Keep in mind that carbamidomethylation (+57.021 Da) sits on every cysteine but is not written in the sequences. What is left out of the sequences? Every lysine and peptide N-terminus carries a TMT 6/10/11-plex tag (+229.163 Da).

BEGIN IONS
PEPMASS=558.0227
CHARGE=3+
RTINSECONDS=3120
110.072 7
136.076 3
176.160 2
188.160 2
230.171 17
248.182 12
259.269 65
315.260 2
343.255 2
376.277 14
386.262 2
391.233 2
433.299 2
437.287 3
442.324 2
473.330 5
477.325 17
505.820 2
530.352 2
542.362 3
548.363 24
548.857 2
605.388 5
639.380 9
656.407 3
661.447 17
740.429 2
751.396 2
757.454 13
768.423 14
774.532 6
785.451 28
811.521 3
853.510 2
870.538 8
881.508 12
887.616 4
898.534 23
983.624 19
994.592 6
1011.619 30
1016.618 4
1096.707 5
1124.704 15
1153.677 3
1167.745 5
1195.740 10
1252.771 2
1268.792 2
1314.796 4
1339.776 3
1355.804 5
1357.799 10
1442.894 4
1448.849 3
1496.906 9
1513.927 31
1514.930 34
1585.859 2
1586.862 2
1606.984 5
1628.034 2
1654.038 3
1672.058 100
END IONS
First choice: GVRNELIIATK
Estimated confidence: near certain
Mods: only the fixed ones | Precursor mass error: +0.8 ppm | Intensity explained: 62% | Cleavages seen: 9 of 10 | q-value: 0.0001 | Protein's organism: Bacillus subtilis | Precursor neutral mass: 1671.046 Da
Assignments: y1 376.277, y2 477.325, y3 548.363, y4 661.447, y5 774.532, y6 887.616, b2 386.262, b3 542.362, b4 656.407, b5 785.451, b6 898.534, b7 1011.619, b8 1124.704, b9 1195.740, y3-H2O 530.352, y9-H2O 1268.792, b4-NH3 639.380, b5-NH3 768.423, b6-NH3 881.508, b7-NH3 994.592, a5 757.454, a6 870.538, a7 983.624, a8 1096.707, a9 1167.745, prec 1672.058, tag ion 230.171

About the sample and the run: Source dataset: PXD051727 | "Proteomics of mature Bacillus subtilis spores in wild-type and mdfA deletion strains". Organism(s): Bacillus subtilis PY79. Recorded for this sample: strain: PY79; material: mature spores; extract: high pH reversed-phase peptide fraction; fraction: 6. Proteolysis was carried out with trypsin. Note that the instrument was Orbitrap Fusion.